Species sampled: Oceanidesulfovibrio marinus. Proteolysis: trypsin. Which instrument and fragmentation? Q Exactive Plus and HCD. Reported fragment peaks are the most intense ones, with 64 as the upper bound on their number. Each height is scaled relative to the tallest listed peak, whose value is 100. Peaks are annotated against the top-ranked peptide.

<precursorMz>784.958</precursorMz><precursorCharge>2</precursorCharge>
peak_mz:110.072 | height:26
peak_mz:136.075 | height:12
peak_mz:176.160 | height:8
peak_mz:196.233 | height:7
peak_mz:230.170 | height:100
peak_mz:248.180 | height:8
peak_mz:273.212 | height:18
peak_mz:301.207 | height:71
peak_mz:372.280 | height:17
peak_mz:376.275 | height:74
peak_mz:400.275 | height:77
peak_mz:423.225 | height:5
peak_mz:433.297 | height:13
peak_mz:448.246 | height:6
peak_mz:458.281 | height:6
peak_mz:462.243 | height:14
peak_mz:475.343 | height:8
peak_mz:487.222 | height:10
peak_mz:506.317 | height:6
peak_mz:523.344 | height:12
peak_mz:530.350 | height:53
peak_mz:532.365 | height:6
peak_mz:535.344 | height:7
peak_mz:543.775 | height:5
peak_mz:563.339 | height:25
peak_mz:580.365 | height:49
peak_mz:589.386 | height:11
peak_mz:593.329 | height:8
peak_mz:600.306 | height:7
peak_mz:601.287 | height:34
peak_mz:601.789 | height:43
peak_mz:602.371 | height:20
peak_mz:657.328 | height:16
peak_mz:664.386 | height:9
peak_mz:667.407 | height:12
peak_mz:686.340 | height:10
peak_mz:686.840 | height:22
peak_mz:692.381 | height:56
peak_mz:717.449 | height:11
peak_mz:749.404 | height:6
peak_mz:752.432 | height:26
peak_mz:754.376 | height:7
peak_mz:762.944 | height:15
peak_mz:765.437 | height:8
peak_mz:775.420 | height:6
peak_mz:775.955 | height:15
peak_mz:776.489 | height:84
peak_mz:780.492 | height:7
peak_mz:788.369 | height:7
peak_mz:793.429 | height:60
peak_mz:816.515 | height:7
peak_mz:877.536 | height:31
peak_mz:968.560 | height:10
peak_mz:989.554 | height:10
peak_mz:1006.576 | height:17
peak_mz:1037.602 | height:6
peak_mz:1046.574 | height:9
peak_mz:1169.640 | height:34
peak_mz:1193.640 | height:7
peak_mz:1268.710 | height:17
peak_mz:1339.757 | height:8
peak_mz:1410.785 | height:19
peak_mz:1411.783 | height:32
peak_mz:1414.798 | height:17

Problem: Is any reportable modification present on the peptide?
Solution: Yes. What should be reported: a TMT 6/10/11-plex tag on the N-terminus and a TMT 6/10/11-plex tag on K10.

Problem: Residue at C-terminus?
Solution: Lysine (K).

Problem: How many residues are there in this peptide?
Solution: 10 residues.

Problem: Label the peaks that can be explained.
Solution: Y immonium at 136.075 | intact tag at 230.170 | a1 at 273.212 | b1 at 301.207 | a2 at 372.280 | y1 at 376.275 | b2 at 400.275 | y2-NH3 at 506.317 | y2 at 523.344 | a3 at 535.344 | b3 at 563.339 | y3 at 580.365 | a4 at 664.386 | b4 at 692.381 | a5 at 765.437 | b5-H2O at 775.420 | prec-H2O²⁺ at 775.955 | y5 at 776.489 | b5 at 793.429 | y6 at 877.536 | b7 at 989.554 | y7 at 1006.576 | b8 at 1046.574 | y8 at 1169.640 | b9 at 1193.640 | y9 at 1268.710

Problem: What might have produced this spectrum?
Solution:
1. (tmt)-AVYETPVGFK(tmt) (prob. 99%)

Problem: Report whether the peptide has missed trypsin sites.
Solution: No, none.

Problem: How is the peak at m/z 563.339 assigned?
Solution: m/z 563.339 is assigned as b3, that is, the first 3 residues (AVY), charge 1+.